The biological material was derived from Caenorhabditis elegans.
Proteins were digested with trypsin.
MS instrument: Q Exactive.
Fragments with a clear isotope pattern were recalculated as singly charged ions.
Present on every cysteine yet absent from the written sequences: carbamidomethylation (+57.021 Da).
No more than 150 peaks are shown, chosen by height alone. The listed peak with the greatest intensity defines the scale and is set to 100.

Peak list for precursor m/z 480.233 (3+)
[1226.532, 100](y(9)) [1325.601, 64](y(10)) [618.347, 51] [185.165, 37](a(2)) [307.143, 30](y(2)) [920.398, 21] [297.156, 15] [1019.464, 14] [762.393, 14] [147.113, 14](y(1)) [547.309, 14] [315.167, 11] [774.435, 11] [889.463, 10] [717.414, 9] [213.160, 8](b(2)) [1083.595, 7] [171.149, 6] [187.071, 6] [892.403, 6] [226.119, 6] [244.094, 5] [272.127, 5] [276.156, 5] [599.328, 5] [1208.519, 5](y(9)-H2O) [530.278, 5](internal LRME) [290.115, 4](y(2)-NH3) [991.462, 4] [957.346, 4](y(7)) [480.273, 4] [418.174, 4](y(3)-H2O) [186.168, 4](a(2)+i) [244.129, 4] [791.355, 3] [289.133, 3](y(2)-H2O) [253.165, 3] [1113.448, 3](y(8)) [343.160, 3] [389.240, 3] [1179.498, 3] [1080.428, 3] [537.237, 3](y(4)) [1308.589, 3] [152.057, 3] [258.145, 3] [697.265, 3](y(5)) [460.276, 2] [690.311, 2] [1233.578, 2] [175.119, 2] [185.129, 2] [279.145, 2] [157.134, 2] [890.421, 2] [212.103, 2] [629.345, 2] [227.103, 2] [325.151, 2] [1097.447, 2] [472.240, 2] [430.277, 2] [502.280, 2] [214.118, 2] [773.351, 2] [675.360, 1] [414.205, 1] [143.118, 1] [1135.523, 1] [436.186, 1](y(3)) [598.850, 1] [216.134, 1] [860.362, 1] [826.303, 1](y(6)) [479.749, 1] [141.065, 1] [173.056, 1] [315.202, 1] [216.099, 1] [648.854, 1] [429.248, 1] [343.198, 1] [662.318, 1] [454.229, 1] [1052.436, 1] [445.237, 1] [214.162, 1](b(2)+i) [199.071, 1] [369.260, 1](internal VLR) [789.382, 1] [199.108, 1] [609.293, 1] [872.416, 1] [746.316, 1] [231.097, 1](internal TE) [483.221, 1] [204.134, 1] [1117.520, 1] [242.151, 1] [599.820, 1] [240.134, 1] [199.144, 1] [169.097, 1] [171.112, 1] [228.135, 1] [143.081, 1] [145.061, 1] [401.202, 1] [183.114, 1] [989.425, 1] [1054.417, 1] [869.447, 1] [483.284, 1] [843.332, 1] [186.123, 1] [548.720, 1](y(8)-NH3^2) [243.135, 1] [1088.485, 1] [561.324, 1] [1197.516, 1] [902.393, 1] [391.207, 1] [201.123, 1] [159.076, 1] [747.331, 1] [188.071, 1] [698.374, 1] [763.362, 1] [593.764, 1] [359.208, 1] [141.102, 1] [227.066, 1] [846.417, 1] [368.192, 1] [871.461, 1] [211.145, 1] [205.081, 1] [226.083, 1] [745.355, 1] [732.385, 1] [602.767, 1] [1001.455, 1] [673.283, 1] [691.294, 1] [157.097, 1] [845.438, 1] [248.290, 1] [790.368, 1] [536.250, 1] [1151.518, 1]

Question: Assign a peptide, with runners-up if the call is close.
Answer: IVLRMECTECK (confidence 0.99)

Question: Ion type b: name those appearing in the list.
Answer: b2.

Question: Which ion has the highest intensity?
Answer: m/z 1226.532 = y(9); the last 9 residues (LRMECTECK), charge 1+.

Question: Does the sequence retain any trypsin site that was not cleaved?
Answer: Yes: after R4 (1 in all).